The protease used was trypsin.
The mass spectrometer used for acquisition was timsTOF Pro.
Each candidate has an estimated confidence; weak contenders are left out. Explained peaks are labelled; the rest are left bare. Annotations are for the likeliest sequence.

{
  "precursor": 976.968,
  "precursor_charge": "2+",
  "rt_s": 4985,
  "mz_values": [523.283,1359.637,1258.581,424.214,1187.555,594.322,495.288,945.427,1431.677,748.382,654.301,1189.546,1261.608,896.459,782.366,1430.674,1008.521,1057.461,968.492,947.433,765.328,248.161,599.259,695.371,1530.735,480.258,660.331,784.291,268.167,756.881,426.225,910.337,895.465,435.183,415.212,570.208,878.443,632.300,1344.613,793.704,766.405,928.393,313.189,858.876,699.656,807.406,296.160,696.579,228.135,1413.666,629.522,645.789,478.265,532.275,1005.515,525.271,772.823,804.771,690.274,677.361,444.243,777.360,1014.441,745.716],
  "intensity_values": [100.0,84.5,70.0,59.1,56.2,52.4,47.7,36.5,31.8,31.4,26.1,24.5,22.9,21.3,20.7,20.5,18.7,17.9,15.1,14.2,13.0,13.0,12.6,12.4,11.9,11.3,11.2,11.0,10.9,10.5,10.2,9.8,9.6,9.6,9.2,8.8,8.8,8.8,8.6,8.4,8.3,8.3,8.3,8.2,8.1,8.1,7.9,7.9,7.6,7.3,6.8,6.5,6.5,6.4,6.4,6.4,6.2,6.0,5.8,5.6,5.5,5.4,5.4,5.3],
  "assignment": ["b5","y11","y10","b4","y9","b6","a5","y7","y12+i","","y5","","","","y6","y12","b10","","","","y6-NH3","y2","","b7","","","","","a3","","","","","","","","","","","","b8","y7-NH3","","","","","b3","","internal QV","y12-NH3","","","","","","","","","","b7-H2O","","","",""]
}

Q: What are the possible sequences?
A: (pyro)-QIAQVATAELYQYDQTK (99%)

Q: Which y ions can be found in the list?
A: y2, y5, y6, y7, y9, y10, y11 and y12.